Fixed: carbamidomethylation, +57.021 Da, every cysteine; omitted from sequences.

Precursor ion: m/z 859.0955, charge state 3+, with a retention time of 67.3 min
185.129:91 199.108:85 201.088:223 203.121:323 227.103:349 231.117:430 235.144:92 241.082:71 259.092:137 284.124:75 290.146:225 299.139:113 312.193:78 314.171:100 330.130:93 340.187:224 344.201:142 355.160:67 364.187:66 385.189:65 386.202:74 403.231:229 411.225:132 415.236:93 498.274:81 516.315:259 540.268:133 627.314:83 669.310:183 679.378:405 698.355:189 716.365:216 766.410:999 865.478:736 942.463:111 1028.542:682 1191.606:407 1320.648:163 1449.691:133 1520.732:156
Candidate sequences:
1. VMIAETAPEIAEEYYVSYLLDR, confident, 99%
Mods: none
Theoretical neutral mass: 2574.2564 Da
Error: +3.2 ppm
Backbone bonds with an ion: 16 of 21
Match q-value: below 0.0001
Identified fragments: y2 at 290.146; y3 at 403.231; y4 at 516.315; y5 at 679.378; y6 at 766.410; y7 at 865.478; y8 at 1028.542; y9 at 1191.606; y10 at 1320.648; y11 at 1449.691; y12 at 1520.732; b2 at 231.117; b3 at 344.201; b4 at 415.236; b7 at 716.365; b9 at 942.463; y3-17 at 386.202; b6-18 at 627.314; b7-18 at 698.355; a2 at 203.121; int IA at 185.129; int PE-28 at 199.108; int AE at 201.088; int PE at 227.103; int EE-18 at 241.082; int EE at 259.092; int IAE at 314.171; int AEE at 330.130; int PEI at 340.187; int SYL at 364.187; int APEI at 411.225; int PEIAE at 540.268; int PEIAEE at 669.310

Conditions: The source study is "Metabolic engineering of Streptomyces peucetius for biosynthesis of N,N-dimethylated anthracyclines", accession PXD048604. Organism of origin: Streptomyces peucetius subsp. caesius. Digestion protease: trypsin. Run on Q Exactive HF, fragmented with HCD.